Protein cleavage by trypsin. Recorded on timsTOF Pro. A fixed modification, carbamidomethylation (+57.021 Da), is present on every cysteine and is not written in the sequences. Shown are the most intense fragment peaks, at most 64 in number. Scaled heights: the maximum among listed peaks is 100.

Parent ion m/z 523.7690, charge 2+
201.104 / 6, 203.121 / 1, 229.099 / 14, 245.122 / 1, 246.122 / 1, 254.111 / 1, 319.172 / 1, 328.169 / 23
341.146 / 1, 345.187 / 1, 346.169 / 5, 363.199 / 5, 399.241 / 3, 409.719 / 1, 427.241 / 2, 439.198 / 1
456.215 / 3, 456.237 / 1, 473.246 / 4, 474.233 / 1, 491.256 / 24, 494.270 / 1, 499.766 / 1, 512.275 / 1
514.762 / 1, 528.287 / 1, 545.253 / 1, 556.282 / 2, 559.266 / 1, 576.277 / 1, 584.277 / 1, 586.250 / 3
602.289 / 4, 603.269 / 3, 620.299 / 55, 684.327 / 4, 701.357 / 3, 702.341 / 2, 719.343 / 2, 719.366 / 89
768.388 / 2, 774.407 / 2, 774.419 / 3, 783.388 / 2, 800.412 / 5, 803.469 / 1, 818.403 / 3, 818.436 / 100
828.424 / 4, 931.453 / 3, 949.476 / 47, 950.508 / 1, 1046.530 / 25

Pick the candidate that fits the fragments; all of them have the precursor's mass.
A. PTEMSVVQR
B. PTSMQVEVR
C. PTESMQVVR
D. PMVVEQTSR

Answer D: PMVVEQTSR.

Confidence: 99%
Peaks accounted for:
- a2, 201.104
- b2, 229.099
- y2-NH3, 245.122
- b3, 328.169
- y3-H2O, 345.187
- y3-NH3, 346.169
- y3, 363.199
- a4, 399.241
- y7++, 409.719
- b4, 427.241
- y4-H2O, 473.246
- y4-NH3, 474.233
- y4, 491.256
- precursor-H2O++, 514.762
- a5, 528.287
- b5, 556.282
- y5-H2O, 602.289
- y5-NH3, 603.269
- y5, 620.299
- y6-H2O, 701.357
- y6-NH3, 702.341
- y6, 719.366
- y7, 818.436
- y8, 949.476
- precursor, 1046.530